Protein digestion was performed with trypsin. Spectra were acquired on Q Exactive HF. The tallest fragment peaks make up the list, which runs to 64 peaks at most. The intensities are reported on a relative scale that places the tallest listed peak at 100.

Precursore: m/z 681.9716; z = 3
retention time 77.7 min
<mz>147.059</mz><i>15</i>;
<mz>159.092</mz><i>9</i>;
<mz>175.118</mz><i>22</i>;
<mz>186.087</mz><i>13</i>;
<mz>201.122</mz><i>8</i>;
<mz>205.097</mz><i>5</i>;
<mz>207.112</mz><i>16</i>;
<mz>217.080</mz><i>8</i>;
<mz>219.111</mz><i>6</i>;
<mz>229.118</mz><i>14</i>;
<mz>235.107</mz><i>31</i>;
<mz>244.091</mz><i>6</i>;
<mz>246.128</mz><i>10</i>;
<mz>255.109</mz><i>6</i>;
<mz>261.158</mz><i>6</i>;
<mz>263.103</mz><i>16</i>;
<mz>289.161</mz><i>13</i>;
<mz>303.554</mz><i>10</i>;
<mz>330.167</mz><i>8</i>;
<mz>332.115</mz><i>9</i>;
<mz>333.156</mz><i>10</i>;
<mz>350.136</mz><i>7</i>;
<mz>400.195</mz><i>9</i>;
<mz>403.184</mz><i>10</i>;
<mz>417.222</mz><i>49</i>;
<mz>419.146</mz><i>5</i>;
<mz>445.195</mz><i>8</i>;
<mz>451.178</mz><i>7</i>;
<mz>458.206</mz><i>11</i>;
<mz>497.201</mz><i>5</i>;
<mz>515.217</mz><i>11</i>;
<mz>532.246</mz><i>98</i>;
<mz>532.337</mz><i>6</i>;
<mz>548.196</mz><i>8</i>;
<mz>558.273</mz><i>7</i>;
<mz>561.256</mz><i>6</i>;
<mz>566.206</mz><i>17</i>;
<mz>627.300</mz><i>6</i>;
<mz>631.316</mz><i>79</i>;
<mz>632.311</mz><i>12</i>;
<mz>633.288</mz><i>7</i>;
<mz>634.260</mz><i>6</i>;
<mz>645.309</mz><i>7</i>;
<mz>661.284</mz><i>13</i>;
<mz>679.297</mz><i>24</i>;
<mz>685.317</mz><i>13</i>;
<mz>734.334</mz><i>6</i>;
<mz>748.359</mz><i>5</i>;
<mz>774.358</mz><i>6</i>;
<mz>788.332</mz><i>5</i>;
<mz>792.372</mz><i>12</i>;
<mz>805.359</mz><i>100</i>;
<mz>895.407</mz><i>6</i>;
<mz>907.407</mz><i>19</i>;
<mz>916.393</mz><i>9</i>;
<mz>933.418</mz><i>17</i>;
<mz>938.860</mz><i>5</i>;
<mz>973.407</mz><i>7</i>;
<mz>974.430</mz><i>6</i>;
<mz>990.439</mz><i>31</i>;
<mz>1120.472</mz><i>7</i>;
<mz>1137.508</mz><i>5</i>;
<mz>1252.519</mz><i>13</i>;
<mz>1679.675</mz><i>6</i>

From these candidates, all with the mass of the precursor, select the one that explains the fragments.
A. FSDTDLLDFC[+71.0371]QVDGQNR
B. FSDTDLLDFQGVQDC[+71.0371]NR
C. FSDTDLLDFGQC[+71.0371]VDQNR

FSDTDLLDFGQC[+71.0371]VDQNR, listed as C. Matches among the b and y ions: 13 for A, 14 for B and 17 for C.

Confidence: 99%
What each peak is:
175.118	y1+
186.087	internal GQ
201.122	internal DL-CO
205.097	internal FG
207.112	a2+
217.080	internal DT
229.118	internal DL
235.107	b2+
244.091	internal DQ
263.103	internal DF
289.161	y2+
330.167	internal TDL
333.156	internal FGQ
350.136	b3+
400.195	y3-NH3+
403.184	y6++
417.222	y3+
445.195	internal DTDL
451.178	b4+
458.206	y7-H2O++
515.217	y4-NH3+
532.246	y4+
548.196	b5-H2O+
566.206	b5+
631.316	y5+
661.284	b6-H2O+
679.297	b6+
774.358	b7-H2O+
788.332	y6-NH3+
792.372	b7+
805.359	y6+
907.407	b8+
916.393	y7-NH3+
933.418	y7+
973.407	y8-NH3+
990.439	y8+
1120.472	y9-NH3+
1137.508	y9+